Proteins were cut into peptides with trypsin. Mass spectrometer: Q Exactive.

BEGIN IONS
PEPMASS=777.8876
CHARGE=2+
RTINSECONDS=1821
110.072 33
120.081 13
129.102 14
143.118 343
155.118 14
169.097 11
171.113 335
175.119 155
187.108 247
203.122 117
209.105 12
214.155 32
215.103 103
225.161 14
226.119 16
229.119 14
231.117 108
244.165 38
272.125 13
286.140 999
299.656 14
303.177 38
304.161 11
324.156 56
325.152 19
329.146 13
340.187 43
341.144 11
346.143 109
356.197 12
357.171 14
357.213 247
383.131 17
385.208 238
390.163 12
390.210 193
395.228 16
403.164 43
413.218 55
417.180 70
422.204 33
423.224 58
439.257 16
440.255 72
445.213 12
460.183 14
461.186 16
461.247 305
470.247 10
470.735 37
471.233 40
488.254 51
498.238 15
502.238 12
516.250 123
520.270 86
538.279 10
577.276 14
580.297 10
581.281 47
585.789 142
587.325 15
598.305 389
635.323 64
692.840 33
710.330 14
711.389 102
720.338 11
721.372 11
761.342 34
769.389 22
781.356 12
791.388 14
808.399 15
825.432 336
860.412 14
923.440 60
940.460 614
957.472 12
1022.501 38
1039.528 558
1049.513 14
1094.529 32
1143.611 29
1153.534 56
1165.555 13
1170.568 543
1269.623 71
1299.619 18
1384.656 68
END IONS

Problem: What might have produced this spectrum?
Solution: GLDVMVDNLHASQR [99%]

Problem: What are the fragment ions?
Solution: [(175.119, "y1"), (303.177, "y2"), (390.210, "y3"), (461.247, "y4"), (598.305, "y5"), (711.389, "y6"), (825.432, "y7"), (413.218, "y7^2+"), (940.460, "y8"), (470.735, "y8^2+"), (1039.528, "y9"), (520.270, "y9^2+"), (1170.568, "y10"), (585.789, "y10^2+"), (635.323, "y11^2+"), (1384.656, "y12"), (692.840, "y12^2+"), (171.113, "b2"), (286.140, "b3"), (385.208, "b4"), (516.250, "b5"), (957.472, "b9"), (1094.529, "b10"), (580.297, "y5-18"), (581.281, "y5-17"), (808.399, "y7-17"), (923.440, "y8-17"), (1022.501, "y9-17"), (1153.534, "y10-17"), (577.276, "y10-17^2+"), (498.238, "b5-18"), (143.118, "a2"), (357.213, "a4"), (488.254, "a5"), (187.108, "internal DV-28"), (203.122, "internal VM-28"), (209.105, "internal HA"), (215.103, "internal DV"), (229.119, "internal LD"), (231.117, "internal VM"), (329.146, "internal VDN"), (346.143, "internal DVM"), (445.213, "internal DVMV"), (460.183, "internal MVDN"), (110.072, "immonium H"), (471.233, "y8^2+ iso1")]

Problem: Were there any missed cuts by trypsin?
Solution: Missed cleavages: none.